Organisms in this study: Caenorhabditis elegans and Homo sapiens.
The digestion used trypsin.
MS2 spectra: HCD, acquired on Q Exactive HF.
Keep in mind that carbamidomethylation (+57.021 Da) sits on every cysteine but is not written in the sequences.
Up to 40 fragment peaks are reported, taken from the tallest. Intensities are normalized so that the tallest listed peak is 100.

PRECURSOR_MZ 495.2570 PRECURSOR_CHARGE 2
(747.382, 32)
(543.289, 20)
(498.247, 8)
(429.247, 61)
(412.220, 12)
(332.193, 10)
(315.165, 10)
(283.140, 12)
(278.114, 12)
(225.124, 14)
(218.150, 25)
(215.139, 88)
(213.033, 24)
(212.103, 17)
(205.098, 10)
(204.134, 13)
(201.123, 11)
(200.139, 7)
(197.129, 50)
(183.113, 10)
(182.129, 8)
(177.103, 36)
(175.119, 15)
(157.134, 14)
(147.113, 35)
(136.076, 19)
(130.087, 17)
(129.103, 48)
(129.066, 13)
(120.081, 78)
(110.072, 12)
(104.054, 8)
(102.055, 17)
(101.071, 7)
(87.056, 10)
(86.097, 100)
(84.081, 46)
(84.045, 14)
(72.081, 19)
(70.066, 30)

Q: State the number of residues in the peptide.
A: Residue count: 9.

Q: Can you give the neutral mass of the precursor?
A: Subtract 1.00728 from the m/z and multiply the result by 2: 988.499 Da.

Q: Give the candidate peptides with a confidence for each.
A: EIGFNPNAK - confident, 99%

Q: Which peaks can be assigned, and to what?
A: P immonium = 70.066, E-H2O immonium = 84.045, K-NH3 immonium = 84.081, L/I immonium = 86.097, N immonium = 87.056, a1 = 102.055, F immonium = 120.081, y1-H2O = 129.103, y1-NH3 = 130.087, y1 = 147.113, int(GF-CO) = 177.103, y2-H2O = 200.139, y2-NH3 = 201.123, int(GF) = 205.098, int(NP) = 212.103, a2 = 215.139, y2 = 218.150, b2-H2O = 225.124, int(PNA) = 283.140, y3-NH3 = 315.165, y3 = 332.193, y4-NH3 = 412.220, y4 = 429.247, y5 = 543.289, y7 = 747.382

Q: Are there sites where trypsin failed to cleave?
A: No site was missed.